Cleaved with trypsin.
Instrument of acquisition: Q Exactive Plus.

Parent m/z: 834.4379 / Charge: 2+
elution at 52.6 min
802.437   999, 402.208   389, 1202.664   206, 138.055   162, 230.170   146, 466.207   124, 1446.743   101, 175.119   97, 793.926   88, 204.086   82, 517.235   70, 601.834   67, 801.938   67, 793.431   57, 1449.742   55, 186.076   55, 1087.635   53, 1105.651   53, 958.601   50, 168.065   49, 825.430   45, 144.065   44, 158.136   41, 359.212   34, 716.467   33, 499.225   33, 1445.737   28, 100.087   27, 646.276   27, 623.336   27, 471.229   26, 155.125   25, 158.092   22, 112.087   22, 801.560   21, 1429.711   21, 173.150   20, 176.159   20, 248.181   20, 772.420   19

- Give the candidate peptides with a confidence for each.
  [+229.1629]-EK[+229.1629]IEEN[+0.9840]GSM[+15.9949]R (0.99)

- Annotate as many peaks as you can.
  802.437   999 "precursor-CH4SO^2+", 402.208   389 "y4-CH4SO", 1202.664   206 "b6", 138.055   162 "unknown", 230.170   146 "cleaved tag", 466.207   124 "y4", 1446.743   101 "unknown", 175.119   97 "y1", 793.926   88 "unknown", 204.086   82 "unknown", 517.235   70 "y5-CH4SO", 601.834   67 "b6^2+", 801.938   67 "unknown", 793.431   57 "unknown", 1449.742   55 "unknown", 186.076   55 "unknown", 1087.635   53 "b5", 1105.651   53 "unknown", 958.601   50 "b4", 168.065   49 "unknown", 825.430   45 "precursor-H2O^2+", 144.065   44 "unknown", 158.136   41 "unknown", 359.212   34 "b1", 716.467   33 "b2", 499.225   33 "unknown", 1445.737   28 "unknown", 100.087   27 "unknown", 646.276   27 "y6-CH4SO", 623.336   27 "unknown", 471.229   26 "unknown", 155.125   25 "unknown", 158.092   22 "y1-NH3", 112.087   22 "R-NH3 immonium", 801.560   21 "a3", 1429.711   21 "unknown", 173.150   20 "unknown", 176.159   20 "unknown", 248.181   20 "unknown", 772.420   19 "unknown"

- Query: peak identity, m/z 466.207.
  The peak at m/z 466.207 is the ion y4, which here means the last 4 residues (GSMR), charge 1+.

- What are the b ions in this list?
  b1, b2, b4, b5 and b6.

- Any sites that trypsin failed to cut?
  Yes: after K2 (1 in all).

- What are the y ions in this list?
  y1 and y4.